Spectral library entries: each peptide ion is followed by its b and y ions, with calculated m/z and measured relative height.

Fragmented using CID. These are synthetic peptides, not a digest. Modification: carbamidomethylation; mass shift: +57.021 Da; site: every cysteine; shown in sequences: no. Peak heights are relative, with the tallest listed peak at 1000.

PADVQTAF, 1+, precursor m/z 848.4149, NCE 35
1. 284.124 | 260 <b3>
2. 383.193 | 190 <b4>
3. 466.230 | 110 <y4>
4. 511.251 | 580 <b5>
5. 565.298 | 20 <y5>
6. 612.299 | 230 <b6>
7. 683.336 | 1000 <b7>

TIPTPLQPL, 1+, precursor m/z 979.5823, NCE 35
1. 357.213 | 10 <y3>
2. 567.350 | 280 <y5>
3. 623.376 | 10 <b6>
4. 751.435 | 310 <b7>
5. 765.451 | 1000 <y7>
6. 848.488 | 20 <b8>

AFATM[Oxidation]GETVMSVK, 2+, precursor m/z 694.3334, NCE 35
1. 219.113 | 80 <b2>
2. 246.181 | 50 <y2>
3. 290.150 | 120 <b3>
4. 333.213 | 320 <y3>
5. 391.198 | 90 <b4>
6. 464.254 | 500 <y4>
7. 499.238 | 100 <y9^2>
8. 538.233 | 260 <b5>
9. 549.762 | 500 <y10^2>
10. 563.322 | 150 <y5>
11. 585.281 | 940 <y11^2>
12. 595.254 | 20 <b6>
13. 658.815 | 140 <y12^2>
14. 664.370 | 240 <y6>
15. 724.297 | 90 <b7>
16. 793.412 | 110 <y7>
17. 825.345 | 70 <b8>
18. 850.434 | 1000 <y8>
19. 924.413 | 210 <b9>
20. 997.469 | 530 <y9>
21. 1055.454 | 260 <b10>
22. 1098.517 | 440 <y10>
23. 1142.486 | 80 <b11>
24. 1169.554 | 250 <y11>
25. 1241.554 | 110 <b12>

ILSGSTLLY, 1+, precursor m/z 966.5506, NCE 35
1. 295.165 | 10 <y2>
2. 509.297 | 21 <y4>
3. 559.309 | 260 <b6>
4. 596.329 | 21 <y5>
5. 653.350 | 62 <y6>
6. 672.393 | 635 <b7>
7. 740.383 | 271 <y7>
8. 785.477 | 1000 <b8>
9. 853.467 | 31 <y8>

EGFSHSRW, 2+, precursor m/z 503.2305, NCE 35
1. 187.071 | 100 <b2>
2. 205.097 | 350 <y1>
3. 293.148 | 250 <y4^2>
4. 334.140 | 70 <b3>
5. 336.664 | 250 <y5^2>
6. 361.198 | 280 <y2>
7. 401.186 | 900 <b7^2>
8. 410.198 | 550 <y6^2>
9. 421.172 | 50 <b4>
10. 438.709 | 820 <y7^2>
11. 448.230 | 1000 <y3>
12. 558.231 | 160 <b5>
13. 585.289 | 540 <y4>
14. 645.263 | 70 <b6>
15. 672.321 | 490 <y5>
16. 801.364 | 260 <b7>
17. 819.390 | 120 <y6>

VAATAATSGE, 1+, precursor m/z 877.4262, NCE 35
1. 292.114 | 22 <y3>
2. 343.198 | 111 <b4>
3. 393.162 | 67 <y4>
4. 414.235 | 222 <b5>
5. 464.199 | 200 <y5>
6. 485.272 | 600 <b6>
7. 535.236 | 400 <y6>
8. 586.320 | 511 <b7>
9. 636.284 | 355 <y7>
10. 673.352 | 600 <b8>
11. 707.321 | 444 <y8>
12. 730.373 | 1000 <b9>

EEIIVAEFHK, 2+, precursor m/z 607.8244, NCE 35
1. 259.092 | 206 <b2>
2. 284.172 | 29 <y2>
3. 372.177 | 235 <b3>
4. 422.240 | 88 <y7^2>
5. 431.240 | 147 <y3>
6. 478.782 | 265 <y8^2>
7. 485.261 | 147 <b4>
8. 543.303 | 59 <y9^2>
9. 560.283 | 235 <y4>
10. 584.329 | 88 <b5>
11. 631.320 | 824 <y5>
12. 655.366 | 29 <b6>
13. 730.388 | 1000 <y6>
14. 784.409 | 29 <b7>
15. 843.472 | 618 <y7>
16. 956.556 | 206 <y8>
17. 1068.536 | 88 <b9>